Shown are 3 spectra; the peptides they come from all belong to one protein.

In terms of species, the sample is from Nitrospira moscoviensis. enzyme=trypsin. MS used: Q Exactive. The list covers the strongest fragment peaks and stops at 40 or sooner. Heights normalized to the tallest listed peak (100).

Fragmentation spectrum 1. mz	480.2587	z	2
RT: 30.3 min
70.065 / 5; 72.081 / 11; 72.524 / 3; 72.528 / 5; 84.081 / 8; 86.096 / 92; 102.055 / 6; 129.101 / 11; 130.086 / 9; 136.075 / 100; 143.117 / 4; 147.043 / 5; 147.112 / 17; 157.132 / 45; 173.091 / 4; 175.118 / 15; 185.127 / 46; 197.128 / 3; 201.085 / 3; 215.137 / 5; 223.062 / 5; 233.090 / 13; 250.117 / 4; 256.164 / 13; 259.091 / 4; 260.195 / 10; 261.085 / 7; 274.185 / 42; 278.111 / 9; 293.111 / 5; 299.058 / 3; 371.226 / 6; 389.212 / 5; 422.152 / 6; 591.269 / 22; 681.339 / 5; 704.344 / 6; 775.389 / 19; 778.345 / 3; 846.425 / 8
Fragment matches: 175.12: y1 +R; 274.19: y2 +V; 389.21: y3 +D; 591.27: y5 +SD; 775.39: y7 +AI; 846.43: y8 +A; 185.13: b2 +LA; 256.16: b3 +A; 157.13: a2; 72.08: imm(V); 86.10: imm(L/I)
Candidate sequences:
- LAAISDDVR (confidence 0.99)

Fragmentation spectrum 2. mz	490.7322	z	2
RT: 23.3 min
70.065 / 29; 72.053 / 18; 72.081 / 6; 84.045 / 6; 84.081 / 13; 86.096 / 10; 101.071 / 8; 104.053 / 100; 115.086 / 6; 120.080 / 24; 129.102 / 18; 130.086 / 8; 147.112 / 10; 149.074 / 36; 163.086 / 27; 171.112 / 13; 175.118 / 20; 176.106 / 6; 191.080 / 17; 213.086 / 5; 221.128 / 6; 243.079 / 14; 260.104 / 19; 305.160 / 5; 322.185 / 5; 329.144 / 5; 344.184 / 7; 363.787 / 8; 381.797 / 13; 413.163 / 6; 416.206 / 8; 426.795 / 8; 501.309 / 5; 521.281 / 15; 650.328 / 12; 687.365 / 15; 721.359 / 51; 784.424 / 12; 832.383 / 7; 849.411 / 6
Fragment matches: 175.12: y1 +R; 322.19: y2 +F; 521.28: y4 +QA; 650.33: y5 +E; 721.36: y6 +A; 849.41: y7 +Q; 260.10: b2 +MQ; 305.16: y2-NH3; 832.38: y7-NH3; 416.21: y7-H2O 2+; 243.08: b2-NH3; 329.14: internal QAE; 84.05: imm(E-H2O); 101.07: imm(Q); 104.05: imm(M); 120.08: imm(F)
Candidate sequences:
- MQAEQAFR (confidence 0.99)

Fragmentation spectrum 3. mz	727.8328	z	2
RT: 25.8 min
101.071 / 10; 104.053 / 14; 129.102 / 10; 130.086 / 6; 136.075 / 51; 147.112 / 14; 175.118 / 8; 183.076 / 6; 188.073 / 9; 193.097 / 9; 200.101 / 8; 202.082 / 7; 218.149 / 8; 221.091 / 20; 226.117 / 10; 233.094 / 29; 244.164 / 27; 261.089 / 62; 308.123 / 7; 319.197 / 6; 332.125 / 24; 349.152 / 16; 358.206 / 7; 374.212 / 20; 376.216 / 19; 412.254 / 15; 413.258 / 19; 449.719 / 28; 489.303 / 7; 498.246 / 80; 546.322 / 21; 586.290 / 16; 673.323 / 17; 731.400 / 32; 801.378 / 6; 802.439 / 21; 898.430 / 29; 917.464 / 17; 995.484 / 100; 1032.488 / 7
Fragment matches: 175.12: y1 +R; 374.21: y3 +QA; 586.29: y5 +PD; 673.32: y6 +S; 801.38: y7 +Q; 898.43: y8 +P; 449.72: y8 2+; 995.48: y9 +P; 498.25: y9 2+; 261.09: b2 +ME; 332.13: b3 +A; 233.09: a2; 200.10: internal AQ; 226.12: internal QP; 101.07: imm(Q); 104.05: imm(M)
Candidate sequences:
- MEAQPPQSPDQAR (confidence 0.99)

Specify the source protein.
Oxygen sensor histidine kinase NreB (NITMOv2_4037, A0A0K2GHM4).

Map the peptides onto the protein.
MQAEQAFR (144-151), MEAQPPQSPDQAR (318-330), LAAISDDVR (340-348).

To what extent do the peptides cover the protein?
30 of 504 amino acid residues (6%).